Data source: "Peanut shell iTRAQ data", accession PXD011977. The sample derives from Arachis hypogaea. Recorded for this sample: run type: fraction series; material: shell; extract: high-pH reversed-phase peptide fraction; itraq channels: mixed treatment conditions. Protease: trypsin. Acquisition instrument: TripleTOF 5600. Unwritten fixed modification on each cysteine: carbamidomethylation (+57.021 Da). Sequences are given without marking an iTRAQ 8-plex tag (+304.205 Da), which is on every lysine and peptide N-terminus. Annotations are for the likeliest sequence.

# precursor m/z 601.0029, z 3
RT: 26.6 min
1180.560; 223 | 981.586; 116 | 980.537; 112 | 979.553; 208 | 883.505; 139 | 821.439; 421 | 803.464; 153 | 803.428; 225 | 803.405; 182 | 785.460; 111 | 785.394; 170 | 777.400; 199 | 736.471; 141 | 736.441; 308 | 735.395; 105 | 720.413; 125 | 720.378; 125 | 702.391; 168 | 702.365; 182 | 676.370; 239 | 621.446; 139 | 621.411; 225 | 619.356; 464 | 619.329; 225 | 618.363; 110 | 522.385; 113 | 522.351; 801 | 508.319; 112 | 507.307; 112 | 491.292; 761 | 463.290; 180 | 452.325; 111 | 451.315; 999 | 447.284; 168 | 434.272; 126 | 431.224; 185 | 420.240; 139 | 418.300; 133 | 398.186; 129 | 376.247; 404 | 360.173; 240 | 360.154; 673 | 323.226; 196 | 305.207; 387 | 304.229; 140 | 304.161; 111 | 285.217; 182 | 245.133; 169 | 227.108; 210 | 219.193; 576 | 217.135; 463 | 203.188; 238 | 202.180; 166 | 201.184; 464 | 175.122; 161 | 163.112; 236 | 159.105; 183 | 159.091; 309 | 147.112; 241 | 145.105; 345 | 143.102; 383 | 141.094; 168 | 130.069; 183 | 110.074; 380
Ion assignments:
451.315	y1 +K
522.351	y2 +A
621.411	y3 +V
736.441	y4 +D
883.505	y5 +F
491.292	b1 +W
619.356	b2 +Q
821.439	b4 +TT
702.391	b3-H2O
803.428	b4-H2O
463.290	a1
360.154	internal-PFD
159.091	Imm-W
305.207	whole tag
Best match: WQTTPFDVAK
Estimated confidence: confident, 99%
Mods: only the fixed ones; Monoisotopic mass: 1800.0031 Da; Precursor error: -9.0 ppm; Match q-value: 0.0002; Observed mass: 1799.987 Da; Order not fixed by the main ion series: none